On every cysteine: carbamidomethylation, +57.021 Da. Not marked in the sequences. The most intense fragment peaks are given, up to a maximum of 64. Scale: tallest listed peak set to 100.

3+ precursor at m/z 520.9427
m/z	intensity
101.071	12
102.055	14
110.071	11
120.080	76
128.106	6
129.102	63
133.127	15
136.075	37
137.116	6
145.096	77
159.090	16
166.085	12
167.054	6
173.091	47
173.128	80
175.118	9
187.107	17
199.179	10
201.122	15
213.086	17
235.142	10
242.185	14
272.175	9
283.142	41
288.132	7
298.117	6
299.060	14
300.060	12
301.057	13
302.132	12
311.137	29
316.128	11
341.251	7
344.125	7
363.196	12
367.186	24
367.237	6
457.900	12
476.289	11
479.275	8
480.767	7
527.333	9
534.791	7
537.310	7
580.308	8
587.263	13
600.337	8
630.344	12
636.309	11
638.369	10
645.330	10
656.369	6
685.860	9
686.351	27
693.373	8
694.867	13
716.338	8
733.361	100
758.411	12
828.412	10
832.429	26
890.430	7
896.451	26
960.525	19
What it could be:
1. TAEWLKVPCLSTR (confidence 0.99)
Chemical formula: C69H113N19O20S; Calculated monoisotopic mass: 1559.8130 Da; Taxon: Homo sapiens; Measured neutral mass: 1559.806 Da; Order taken from the database: T1-A2, C9-L10, S11-T12
Interpreted peaks:
101.071	12	?
102.055	14	E immonium
110.071	11	?
120.080	76	?
128.106	6	?
129.102	63	?
133.127	15	?
136.075	37	?
137.116	6	?
145.096	77	a2
159.090	16	W immonium
166.085	12	?
167.054	6	?
173.091	47	b2
173.128	80	?
175.118	9	y1
187.107	17	?
199.179	10	?
201.122	15	?
213.086	17	?
235.142	10	?
242.185	14	?
272.175	9	?
283.142	41	?
288.132	7	?
298.117	6	?
299.060	14	?
300.060	12	?
301.057	13	?
302.132	12	b3
311.137	29	?
316.128	11	?
341.251	7	int LKV
344.125	7	?
363.196	12	y3
367.186	24	y6++
367.237	6	?
457.900	12	?
476.289	11	?
479.275	8	?
480.767	7	y8++
527.333	9	int WLKV
534.791	7	?
537.310	7	y9++
580.308	8	?
587.263	13	?
600.337	8	?
630.344	12	y10++
636.309	11	y5
638.369	10	?
645.330	10	?
656.369	6	?
685.860	9	y11-H2O++
686.351	27	y11-NH3++
693.373	8	?
694.867	13	y11++
716.338	8	y6-NH3
733.361	100	y6
758.411	12	?
828.412	10	?
832.429	26	y7
890.430	7	?
896.451	26	?
960.525	19	y8

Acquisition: The biological source of the sample is Homo sapiens. Sample conditions: extract: whole proteome; method: triplex SILAC (light/medium/heavy), basic reversed-phase fractionation, Q Exactive; silac mix: light lenalidomide 1 uM, medium lenalidomide 10 uM, heavy DMSO; fraction: 21. Protein cleavage by trypsin. Fragmentation | HCD.